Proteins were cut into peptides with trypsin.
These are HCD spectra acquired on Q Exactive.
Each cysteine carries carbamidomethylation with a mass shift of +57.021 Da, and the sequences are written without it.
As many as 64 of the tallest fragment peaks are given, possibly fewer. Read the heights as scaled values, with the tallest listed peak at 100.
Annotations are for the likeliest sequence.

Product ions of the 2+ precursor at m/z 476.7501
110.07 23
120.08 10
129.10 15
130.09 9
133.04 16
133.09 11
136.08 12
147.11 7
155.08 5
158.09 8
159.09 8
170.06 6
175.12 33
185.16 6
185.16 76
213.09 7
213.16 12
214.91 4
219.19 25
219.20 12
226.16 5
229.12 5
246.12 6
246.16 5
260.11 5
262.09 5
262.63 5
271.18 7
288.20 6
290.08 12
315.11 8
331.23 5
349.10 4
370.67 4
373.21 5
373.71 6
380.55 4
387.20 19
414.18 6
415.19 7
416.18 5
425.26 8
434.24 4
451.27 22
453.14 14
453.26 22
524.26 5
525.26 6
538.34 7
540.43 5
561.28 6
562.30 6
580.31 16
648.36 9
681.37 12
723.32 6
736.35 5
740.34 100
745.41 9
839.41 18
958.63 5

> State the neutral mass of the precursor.
Taking the proton mass 1.00728 off the m/z and then multiplying by 2 gives 951.486 Da.

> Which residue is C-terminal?
R, arginine.

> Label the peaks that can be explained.
175.12 = y1 +R, 288.20 = y2 +L, 451.27 = y3 +Y, 580.31 = y4 +E, 740.34 = y5 +C, 370.67 = y5^2+, 839.41 = y6 +V, 213.16 = b2 +LV, 158.09 = y1-NH3, 271.18 = y2-NH3, 434.24 = y3-NH3, 562.30 = y4-H2O, 723.32 = y5-NH3, 185.16 = a2, 260.11 = int VC, 262.09 = int CE-CO, 290.08 = int CE, 453.14 = int CEY, 133.04 = imm C(cam), 136.08 = imm Y

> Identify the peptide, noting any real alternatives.
LVCEYLR
Confidence: almost certain

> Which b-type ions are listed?
b2.

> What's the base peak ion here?
Peak at m/z 740.34, assigned y5: the last 5 residues (CEYLR), charge 1+.